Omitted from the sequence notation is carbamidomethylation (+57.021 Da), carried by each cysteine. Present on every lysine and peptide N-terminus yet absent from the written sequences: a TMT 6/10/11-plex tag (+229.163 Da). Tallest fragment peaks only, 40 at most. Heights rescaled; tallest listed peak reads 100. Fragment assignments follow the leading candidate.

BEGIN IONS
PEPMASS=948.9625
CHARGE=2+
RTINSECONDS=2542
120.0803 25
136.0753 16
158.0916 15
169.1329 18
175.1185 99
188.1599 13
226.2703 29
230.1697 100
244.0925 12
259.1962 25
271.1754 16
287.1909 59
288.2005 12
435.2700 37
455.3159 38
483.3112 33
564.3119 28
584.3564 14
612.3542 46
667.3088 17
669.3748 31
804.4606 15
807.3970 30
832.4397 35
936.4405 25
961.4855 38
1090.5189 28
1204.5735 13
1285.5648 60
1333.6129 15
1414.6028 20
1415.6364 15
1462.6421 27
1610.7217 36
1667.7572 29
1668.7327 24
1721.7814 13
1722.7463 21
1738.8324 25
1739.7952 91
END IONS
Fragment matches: y1 = 175.1185, y2 = 288.2005, y3 = 435.2700, y4 = 564.3119, y6 = 807.3970, y7 = 936.4405, y10 = 1285.5648, y11 = 1414.6028, y13 = 1610.7217, b1 = 287.1909, b3 = 483.3112, b4 = 612.3542, b5 = 669.3748, b6 = 832.4397, b7 = 961.4855, b8 = 1090.5189, b9 = 1204.5735, b10 = 1333.6129, b11 = 1462.6421, y1-NH3 = 158.0916, y2-NH3 = 271.1754, a1 = 259.1962, a3 = 455.3159, a4 = 584.3564, internal-EN = 244.0925, Imm-F = 120.0803, Imm-Y = 136.0753, cleaved tag = 230.1697
Sequences that fit:
1. GPVEGYEENEEFLR	very strong
Calculated monoisotopic mass: 1895.9104 Da
Explained intensity: 75%
Cleavages seen: 12 of 13
Observed mass: 1895.910 Da

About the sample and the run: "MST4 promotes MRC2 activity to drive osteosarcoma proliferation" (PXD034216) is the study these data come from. The sample was obtained from Homo sapiens. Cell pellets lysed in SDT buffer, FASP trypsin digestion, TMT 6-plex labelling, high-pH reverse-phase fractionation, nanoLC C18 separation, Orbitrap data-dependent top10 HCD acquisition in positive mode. Sample conditions: strain: SaOS-2; material: osteosarcoma cells; tmt mix: MST4 overexpression and empty vector control, three replicates each. Proteins were cut into peptides with trypsin. Note that the data were acquired on Orbitrap Fusion with HCD fragmentation.